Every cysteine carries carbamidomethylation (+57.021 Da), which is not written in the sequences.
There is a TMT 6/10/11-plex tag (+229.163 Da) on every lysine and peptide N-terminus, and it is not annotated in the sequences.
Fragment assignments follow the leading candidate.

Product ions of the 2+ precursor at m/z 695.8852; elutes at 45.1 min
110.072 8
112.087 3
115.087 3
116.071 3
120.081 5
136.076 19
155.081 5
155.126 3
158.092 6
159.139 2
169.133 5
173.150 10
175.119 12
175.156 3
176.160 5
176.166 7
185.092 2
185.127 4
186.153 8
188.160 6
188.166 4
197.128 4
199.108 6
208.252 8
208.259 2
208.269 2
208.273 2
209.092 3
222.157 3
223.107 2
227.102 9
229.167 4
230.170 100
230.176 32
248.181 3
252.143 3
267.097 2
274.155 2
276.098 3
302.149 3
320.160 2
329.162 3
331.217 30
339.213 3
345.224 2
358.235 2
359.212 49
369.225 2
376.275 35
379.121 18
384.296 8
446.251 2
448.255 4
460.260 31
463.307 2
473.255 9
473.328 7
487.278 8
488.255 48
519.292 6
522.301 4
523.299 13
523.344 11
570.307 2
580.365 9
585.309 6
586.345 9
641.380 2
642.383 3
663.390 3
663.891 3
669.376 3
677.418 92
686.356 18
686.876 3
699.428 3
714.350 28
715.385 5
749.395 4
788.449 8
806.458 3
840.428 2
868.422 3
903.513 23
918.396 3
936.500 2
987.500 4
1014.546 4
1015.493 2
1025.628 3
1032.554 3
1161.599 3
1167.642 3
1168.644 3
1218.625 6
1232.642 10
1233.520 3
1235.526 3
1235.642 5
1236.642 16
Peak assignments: {"376.275": "y1", "523.344": "y2", "580.365": "y3", "677.418": "y4", "339.213": "y4²⁺", "806.458": "y5", "903.513": "y6", "1032.554": "y7", "359.212": "b1", "488.255": "b2", "585.309": "b3", "714.350": "b4", "868.422": "b6", "1015.493": "b7", "788.449": "y5-H2O", "1014.546": "y7-H2O", "331.217": "a1", "460.260": "a2", "686.356": "a4", "840.428": "a6", "987.500": "a7", "686.876": "parent-H2O²⁺", "155.081": "int PG", "199.108": "int EP-CO", "209.092": "int EP-H2O", "227.102": "int EP", "302.149": "int PGF", "120.081": "F immonium", "230.170": "whole tag"}
Proposed peptide: EEPEPGFK
Assignment confidence: confident
Other candidates: -
Modifications: only the fixed ones
Formula: C58[13C]8H101N11[15N]2O19
Monoisotopic mass: 1389.7546 Da
Bond coverage: 7 of 7
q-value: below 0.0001
Neutral mass: 1389.756 Da

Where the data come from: Organism: Homo sapiens. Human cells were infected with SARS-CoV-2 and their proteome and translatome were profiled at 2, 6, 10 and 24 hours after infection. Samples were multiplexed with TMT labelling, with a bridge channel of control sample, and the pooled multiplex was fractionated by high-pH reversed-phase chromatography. Experimental condition: run type: fraction series; material: cells; fraction: 2. The proteins were cleaved with trypsin. Fragmentation: HCD; instrument: Q Exactive HF.